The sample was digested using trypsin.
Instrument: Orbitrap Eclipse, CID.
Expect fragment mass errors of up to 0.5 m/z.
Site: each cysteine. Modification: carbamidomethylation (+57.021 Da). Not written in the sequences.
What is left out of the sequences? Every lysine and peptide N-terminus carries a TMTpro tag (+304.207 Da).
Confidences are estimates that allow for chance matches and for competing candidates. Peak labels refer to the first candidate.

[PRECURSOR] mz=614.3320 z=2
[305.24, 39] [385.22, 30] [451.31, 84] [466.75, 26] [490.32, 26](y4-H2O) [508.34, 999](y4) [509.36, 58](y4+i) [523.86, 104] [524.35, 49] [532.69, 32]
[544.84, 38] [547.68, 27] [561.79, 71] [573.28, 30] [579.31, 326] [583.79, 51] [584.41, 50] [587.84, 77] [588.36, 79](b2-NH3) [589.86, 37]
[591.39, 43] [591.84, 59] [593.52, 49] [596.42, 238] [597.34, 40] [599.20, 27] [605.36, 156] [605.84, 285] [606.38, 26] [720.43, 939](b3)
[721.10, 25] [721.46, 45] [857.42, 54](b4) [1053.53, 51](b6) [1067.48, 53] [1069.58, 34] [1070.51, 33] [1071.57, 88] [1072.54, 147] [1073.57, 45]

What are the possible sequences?
NWDHPVR, highly likely, 95%

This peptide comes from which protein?
Hercynine oxygenase (egtB, A0A291QM18), residues 418 to 424.